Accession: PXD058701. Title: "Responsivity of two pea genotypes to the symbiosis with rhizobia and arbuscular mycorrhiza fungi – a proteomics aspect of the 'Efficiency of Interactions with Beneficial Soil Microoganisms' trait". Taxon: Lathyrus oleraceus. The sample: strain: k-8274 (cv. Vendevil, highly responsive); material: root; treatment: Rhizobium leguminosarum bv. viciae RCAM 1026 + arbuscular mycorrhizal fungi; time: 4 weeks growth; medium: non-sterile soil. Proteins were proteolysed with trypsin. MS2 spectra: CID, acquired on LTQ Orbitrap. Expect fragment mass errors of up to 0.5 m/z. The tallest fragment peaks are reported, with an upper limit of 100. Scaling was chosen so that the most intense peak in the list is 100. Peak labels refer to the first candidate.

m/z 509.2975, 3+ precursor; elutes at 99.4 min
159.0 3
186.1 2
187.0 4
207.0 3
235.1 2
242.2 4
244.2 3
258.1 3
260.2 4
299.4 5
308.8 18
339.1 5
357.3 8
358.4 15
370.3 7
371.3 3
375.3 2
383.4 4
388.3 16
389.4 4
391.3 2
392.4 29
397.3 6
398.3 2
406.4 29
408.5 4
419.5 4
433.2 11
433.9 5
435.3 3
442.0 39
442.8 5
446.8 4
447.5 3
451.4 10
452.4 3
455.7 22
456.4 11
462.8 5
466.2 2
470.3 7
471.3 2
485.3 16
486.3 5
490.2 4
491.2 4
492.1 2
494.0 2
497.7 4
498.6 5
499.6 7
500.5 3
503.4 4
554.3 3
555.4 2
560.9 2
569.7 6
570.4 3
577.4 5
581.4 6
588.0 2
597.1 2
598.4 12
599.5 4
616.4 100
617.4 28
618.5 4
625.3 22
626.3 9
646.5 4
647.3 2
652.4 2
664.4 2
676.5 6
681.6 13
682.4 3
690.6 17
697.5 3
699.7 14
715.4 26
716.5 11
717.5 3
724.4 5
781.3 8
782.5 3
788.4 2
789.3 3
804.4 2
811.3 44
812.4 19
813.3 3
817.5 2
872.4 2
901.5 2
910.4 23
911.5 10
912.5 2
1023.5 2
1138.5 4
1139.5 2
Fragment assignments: 260.2 [y2]; 388.3 [y3]; 616.4 [y5]; 308.8 [y5++]; 715.4 [y6]; 358.4 [y6++]; 901.5 [y7]; 451.4 [y7++]; 646.5 [y10++]; 235.1 [b2]; 625.3 [b5]; 811.3 [b6]; 406.4 [b6++]; 910.4 [b7]; 455.7 [b7++]; 1023.5 [b8]; 1138.5 [b9]; 690.6 [b11++]; 242.2 [y2-H2O]; 370.3 [y3-H2O]; 485.3 [y4-H2O]; 598.4 [y5-H2O]; 207.0 [a2]; 159.0 [imm W]; 389.4 [y3 iso1]; 599.5 [y5-H2O iso1]; 617.4 [y5 iso1]; 626.3 [b5 iso1]; 716.5 [y6 iso1]; 812.4 [b6 iso1]; 911.5 [b7 iso1]; 1139.5 [b9 iso1]
Peptide candidates:
1) SFKYVWVLDKLK | 99%
Molecular formula: C76H116N16O17 | Mass error: +0.2 ppm | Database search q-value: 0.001 | Protein: Uncharacterized protein (KIW84_064258, A0A9D4WB68) | Protein positions: 27-38 | Species: Pisum sativum | Neutral mass: 1524.871 Da